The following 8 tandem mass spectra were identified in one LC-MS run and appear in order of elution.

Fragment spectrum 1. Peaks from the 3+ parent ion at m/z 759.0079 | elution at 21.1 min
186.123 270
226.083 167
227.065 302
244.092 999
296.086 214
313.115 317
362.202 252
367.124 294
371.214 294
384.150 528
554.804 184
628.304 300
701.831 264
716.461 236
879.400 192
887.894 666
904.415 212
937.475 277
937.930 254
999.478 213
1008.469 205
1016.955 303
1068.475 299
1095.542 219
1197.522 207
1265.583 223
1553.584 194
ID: DQSAVGWEHHETAAQHESQK (high, 90%)
Mods: none | Error: -1.4 ppm | Protein match: SH3 domain-containing protein (DPMN_053026, A0A9D4CMY5) | Residues: 171-190 | Organism: Dreissena polymorpha
Peak labels: 226.083 is b2-H2O | 227.065 is b2-NH3 | 244.092 is b2 | 313.115 is b3-H2O | 362.202 is y3 | 384.150 is b4-H2O | 628.304 is y5 | 701.831 is y12++ | 887.894 is y15++ | 999.478 is y9 | 1265.583 is y11

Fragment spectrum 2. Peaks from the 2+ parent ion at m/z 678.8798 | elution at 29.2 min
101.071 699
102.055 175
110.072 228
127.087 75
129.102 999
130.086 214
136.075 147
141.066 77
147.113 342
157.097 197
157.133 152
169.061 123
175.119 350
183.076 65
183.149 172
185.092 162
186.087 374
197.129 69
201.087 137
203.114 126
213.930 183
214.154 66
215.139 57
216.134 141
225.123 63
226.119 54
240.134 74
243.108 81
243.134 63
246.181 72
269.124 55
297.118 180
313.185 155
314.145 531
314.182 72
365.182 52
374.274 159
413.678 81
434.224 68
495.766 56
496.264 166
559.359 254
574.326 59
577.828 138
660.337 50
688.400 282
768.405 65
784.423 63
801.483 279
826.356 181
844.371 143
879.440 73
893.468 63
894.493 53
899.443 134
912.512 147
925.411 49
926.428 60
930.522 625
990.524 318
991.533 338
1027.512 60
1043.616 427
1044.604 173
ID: ANQIEIEGQKVK (very high, 99%)
Mods: none | Error: +3.1 ppm | Protein match: Uncharacterized protein (DPMN_034226, A0A9D4M8K8) | Residues: 177-188 | Organism: Dreissena polymorpha
Peak labels: 101.071 is Q immonium | 102.055 is E immonium | 129.102 is y1-H2O | 130.086 is y1-NH3 | 147.113 is y1 | 169.061 is b2-NH3 | 186.087 is b2 | 246.181 is y2 | 297.118 is b3-NH3 | 314.145 is b3 | 314.182 is int(GQK) | 374.274 is y3 | 559.359 is y5 | 577.828 is y10-NH3++ | 688.400 is y6 | 801.483 is y7 | 912.512 is y8-H2O | 930.522 is y8 | 1043.616 is y9

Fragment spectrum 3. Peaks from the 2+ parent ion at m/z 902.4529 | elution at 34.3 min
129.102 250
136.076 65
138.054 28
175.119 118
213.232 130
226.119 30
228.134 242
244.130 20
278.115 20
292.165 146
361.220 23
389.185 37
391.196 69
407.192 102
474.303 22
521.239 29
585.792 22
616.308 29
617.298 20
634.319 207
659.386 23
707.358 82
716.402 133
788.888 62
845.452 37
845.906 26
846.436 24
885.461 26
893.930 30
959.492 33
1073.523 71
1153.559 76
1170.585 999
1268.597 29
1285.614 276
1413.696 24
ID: INYKDPNNEGNASLVR (very high, 99%)
Mods: none | Error: +0.1 ppm | Protein match: Guanine nucleotide-binding protein subunit alpha (DPMN_029483, A0A9D4LWJ1) | Residues: 93-108 | Organism: Dreissena polymorpha
Peak labels: 136.076 is Y immonium | 175.119 is y1 | 228.134 is b2 | 244.130 is int(KD) | 278.115 is int(NY) | 292.165 is int(YK) | 391.196 is b3 | 407.192 is int(YKD) | 474.303 is y4 | 585.792 is y11++ | 616.308 is b5-H2O | 617.298 is b5-NH3 | 634.319 is b5 | 659.386 is y6 | 707.358 is y13++ | 716.402 is y7 | 788.888 is y14++ | 845.452 is y8 | 845.906 is y15++ | 893.930 is precursor-NH3++ | 959.492 is y9 | 1073.523 is y10 | 1153.559 is y11-NH3 | 1170.585 is y11 | 1268.597 is y12-NH3 | 1285.614 is y12 | 1413.696 is y13

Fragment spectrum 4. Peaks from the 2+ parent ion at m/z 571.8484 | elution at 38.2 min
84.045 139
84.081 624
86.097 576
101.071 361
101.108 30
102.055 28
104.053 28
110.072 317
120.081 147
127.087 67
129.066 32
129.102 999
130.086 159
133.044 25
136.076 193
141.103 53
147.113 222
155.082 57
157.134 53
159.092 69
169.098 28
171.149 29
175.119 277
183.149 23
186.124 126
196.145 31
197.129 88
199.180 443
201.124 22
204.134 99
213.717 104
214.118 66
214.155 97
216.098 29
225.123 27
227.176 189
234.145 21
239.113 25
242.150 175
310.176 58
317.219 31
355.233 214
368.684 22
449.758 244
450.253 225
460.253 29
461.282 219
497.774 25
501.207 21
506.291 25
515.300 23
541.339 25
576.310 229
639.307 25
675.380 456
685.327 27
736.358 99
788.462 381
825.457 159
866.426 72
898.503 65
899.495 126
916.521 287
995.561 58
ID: LLQIVDSAKR (very high, 99%)
Mods: none | Error: +0.3 ppm | Protein match: Beta-hexosaminidase (DPMN_038219, A0A9D4MGN2) | Residues: 392-401 | Organism: Dreissena polymorpha
Peak labels: 84.045 is Q-NH3 immonium | 84.081 is K-NH3 immonium | 86.097 is L/I immonium | 101.071 is Q immonium | 101.108 is K immonium | 175.119 is y1 | 199.180 is a2 | 214.155 is int(LQ-CO) | 227.176 is b2 | 242.150 is int(LQ) | 355.233 is b3 | 449.758 is y8-H2O++ | 450.253 is y8-NH3++ | 461.282 is y4 | 576.310 is y5 | 675.380 is y6 | 788.462 is y7 | 898.503 is y8-H2O | 899.495 is y8-NH3 | 916.521 is y8

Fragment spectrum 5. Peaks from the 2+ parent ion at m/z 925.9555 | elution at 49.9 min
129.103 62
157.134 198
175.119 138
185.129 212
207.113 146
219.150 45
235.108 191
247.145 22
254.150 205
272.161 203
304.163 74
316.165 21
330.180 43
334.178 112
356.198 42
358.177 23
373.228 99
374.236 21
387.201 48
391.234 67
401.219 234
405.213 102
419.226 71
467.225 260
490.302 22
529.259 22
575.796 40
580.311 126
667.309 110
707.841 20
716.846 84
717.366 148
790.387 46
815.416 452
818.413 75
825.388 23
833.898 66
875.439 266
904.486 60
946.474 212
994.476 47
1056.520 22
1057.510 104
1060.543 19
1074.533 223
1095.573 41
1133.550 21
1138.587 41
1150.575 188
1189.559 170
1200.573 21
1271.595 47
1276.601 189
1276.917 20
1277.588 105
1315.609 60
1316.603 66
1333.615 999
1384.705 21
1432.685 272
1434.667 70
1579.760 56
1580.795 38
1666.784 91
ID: AISFVGSDQAGTHIYER (very high, 99%)
Mods: none | Error: +0.3 ppm | Protein match: methylmalonate-semialdehyde dehydrogenase (CoA acylating) (DPMN_094828, A0A9D4L5R8) | Residues: 244-260 | Organism: Dreissena polymorpha
Peak labels: 157.134 is a2 | 175.119 is y1 | 185.129 is b2 | 207.113 is int(SF-CO) | 219.150 is int(FV-CO) | 235.108 is int(SF) | 247.145 is int(FV) | 254.150 is b3-H2O | 272.161 is b3 | 304.163 is y2 | 316.165 is int(SFV-H2O) | 334.178 is int(SFV) | 391.234 is a4 | 401.219 is b4-H2O | 419.226 is b4 | 467.225 is y3 | 529.259 is y9-NH3++ | 580.311 is y4 | 667.309 is y12++ | 707.841 is y13-H2O++ | 716.846 is y13++ | 717.366 is y5 | 790.387 is y14++ | 818.413 is y6 | 825.388 is y15-NH3++ | 833.898 is y15++ | 875.439 is y7 | 946.474 is y8 | 1056.520 is y9-H2O | 1057.510 is y9-NH3 | 1074.533 is y9 | 1189.559 is y10 | 1271.595 is b13 | 1276.601 is y11 | 1315.609 is y12-H2O | 1316.603 is y12-NH3 | 1333.615 is y12 | 1384.705 is b14 | 1432.685 is y13 | 1579.760 is y14 | 1666.784 is y15

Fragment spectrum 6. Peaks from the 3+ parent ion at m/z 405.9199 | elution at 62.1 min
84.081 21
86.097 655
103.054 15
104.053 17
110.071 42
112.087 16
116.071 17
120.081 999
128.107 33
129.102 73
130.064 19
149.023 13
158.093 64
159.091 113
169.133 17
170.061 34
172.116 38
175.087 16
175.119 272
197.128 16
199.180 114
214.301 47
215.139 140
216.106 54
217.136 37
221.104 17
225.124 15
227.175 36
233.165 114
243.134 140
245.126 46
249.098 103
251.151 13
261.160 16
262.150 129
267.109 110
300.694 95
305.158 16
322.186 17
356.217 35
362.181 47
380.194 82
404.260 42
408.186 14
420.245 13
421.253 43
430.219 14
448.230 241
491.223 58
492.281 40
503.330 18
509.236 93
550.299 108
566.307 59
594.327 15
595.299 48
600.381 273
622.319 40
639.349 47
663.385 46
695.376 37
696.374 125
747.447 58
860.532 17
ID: LLELFPVTKR (very high, 99%)
Mods: none | Error: -0.7 ppm | Protein match: W2 domain-containing protein (DPMN_001993, A0A9D4MLZ7) | Residues: 269-278 | Organism: Dreissena polymorpha
Peak labels: 84.081 is K-NH3 immonium | 86.097 is L/I immonium | 112.087 is R-NH3 immonium | 120.081 is F immonium | 158.093 is y1-NH3 | 169.133 is int(PV-CO) | 175.119 is y1 | 197.128 is int(PV) | 199.180 is a2 | 215.139 is int(LE-CO) | 225.124 is int(LE-H2O) | 227.175 is b2 | 233.165 is int(LF-CO) | 243.134 is int(LE) | 245.126 is int(FP) | 261.160 is int(LF) | 300.694 is y5++ | 356.217 is b3 | 404.260 is y3 | 503.330 is y4 | 600.381 is y5 | 747.447 is y6 | 860.532 is y7

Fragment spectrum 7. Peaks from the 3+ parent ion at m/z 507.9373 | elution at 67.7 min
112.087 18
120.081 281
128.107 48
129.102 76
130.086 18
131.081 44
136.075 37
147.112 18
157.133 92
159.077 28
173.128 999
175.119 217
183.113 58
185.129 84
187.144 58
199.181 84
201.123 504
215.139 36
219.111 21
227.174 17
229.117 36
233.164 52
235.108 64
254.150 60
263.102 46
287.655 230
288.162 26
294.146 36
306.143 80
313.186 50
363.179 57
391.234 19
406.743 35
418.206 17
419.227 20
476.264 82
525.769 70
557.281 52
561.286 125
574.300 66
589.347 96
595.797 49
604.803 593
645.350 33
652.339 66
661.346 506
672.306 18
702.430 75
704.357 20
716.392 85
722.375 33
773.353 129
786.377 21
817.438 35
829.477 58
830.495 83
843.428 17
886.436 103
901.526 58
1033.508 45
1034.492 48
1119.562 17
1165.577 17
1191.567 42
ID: SLISAFLTDRNER (very high, 99%)
Mods: none | Error: -3.0 ppm | Protein match: non-specific serine/threonine protein kinase (DPMN_085435, A0A9D3YCQ6) | Residues: 252-264 | Organism: Dreissena polymorpha
Peak labels: 112.087 is R-NH3 immonium | 120.081 is F immonium | 131.081 is int(SA-CO) | 159.077 is int(SA) | 173.128 is a2 | 175.119 is y1 | 183.113 is b2-H2O | 187.144 is int(LT-CO) | 199.181 is int(LI-CO) | 201.123 is b2 | 215.139 is int(LT) | 219.111 is int(AF) | 227.174 is int(LI) | 287.655 is y4++ | 306.143 is int(SAF) | 418.206 is y3 | 419.227 is int(ISAF) | 525.769 is y8++ | 557.281 is y4-NH3 | 561.286 is y9++ | 574.300 is y4 | 595.797 is y10-H2O++ | 604.803 is y10++ | 652.339 is y11-H2O++ | 661.346 is y11++ | 672.306 is y5-NH3 | 773.353 is y6-NH3 | 886.436 is y7-NH3 | 1033.508 is y8-NH3 | 1191.567 is y10-NH3

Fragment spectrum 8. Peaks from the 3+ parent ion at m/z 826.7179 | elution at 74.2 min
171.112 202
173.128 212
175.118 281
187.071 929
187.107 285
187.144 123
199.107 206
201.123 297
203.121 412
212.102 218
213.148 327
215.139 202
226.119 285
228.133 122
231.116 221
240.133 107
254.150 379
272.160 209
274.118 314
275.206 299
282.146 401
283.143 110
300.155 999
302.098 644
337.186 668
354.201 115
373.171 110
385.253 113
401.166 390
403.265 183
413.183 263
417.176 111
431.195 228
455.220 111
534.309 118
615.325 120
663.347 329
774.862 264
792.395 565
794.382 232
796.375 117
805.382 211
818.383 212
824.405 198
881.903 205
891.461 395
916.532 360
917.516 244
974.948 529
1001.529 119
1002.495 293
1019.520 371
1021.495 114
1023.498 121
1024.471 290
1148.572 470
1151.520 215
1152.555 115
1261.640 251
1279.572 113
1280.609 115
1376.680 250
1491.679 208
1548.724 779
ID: EGIMVGEDVGDDLEQVEEMQKK (very high, 99%)
Mods: none | Error: +0.7 ppm
Peak labels: 171.112 is int(GI) | 187.071 is b2 | 203.121 is int(MV-CO) | 228.133 is int(QV) | 231.116 is int(MV) | 272.160 is a3 | 275.206 is y2 | 282.146 is b3-H2O | 300.155 is b3 | 302.098 is int(GED) | 385.253 is y3-H2O | 401.166 is int(VGED) | 403.265 is y3 | 413.183 is b4-H2O | 431.195 is b4 | 534.309 is y4 | 663.347 is y5 | 774.862 is y13++ | 792.395 is y6 | 824.405 is y14++ | 881.903 is y15++ | 891.461 is y7 | 974.948 is y17++ | 1002.495 is y8-NH3 | 1019.520 is y8 | 1024.471 is y18++ | 1148.572 is y9 | 1261.640 is y10 | 1376.680 is y11 | 1491.679 is y12 | 1548.724 is y13

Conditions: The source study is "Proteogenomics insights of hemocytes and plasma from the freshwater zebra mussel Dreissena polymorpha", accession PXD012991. Species of origin: Dreissena polymorpha. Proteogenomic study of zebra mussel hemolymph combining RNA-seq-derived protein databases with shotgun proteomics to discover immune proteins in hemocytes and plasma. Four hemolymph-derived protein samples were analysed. For digestion, trypsin was used. The mass spectrometer was Q Exactive.